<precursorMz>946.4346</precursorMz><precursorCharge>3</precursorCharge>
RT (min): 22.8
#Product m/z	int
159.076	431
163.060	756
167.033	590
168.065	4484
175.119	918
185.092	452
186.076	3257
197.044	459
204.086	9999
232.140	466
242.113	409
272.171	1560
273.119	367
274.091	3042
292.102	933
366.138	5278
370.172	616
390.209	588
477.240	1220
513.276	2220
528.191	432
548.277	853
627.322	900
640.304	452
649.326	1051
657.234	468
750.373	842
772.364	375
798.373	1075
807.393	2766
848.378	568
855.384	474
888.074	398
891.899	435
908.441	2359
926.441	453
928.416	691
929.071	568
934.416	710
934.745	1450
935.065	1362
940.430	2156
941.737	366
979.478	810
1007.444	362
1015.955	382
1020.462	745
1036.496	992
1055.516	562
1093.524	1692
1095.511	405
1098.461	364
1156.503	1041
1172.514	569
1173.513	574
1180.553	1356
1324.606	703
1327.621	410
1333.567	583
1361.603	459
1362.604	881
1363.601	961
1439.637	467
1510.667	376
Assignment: SAPSGQNGVGSLSGQADGSSGGATGTTASGTGR (0.99)
Molecular formula: C109H181N39O50; Calculated mass: 2836.2819 Da; Precursor error: +0.0 ppm; Matched intensity: 34%; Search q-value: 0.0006; Measured neutral mass: 2836.282 Da
Peak assignments: {"y1": 175.119, "y2": 232.140, "y4": 390.209, "y5": 477.240, "y6": 548.277, "y7": 649.326, "y8": 750.373, "y9": 807.393, "y10": 908.441, "y11": 979.478, "y12": 1036.496, "y13": 1093.524, "y14": 1180.553, "y16": 1324.606, "y17": 1439.637, "y18": 1510.667, "y20(2+)": 848.378, "y21(2+)": 891.899, "y24(2+)": 1020.462, "b2": 159.076, "b9": 798.373, "b12": 1055.516, "b15": 1327.621, "parent-H2O(3+)": 940.430, "internal PSG": 242.113, "internal SGQ": 273.119, "internal PSGQ": 370.172}

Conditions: Enzyme used for proteolysis: trypsin. Fragmentation = HCD.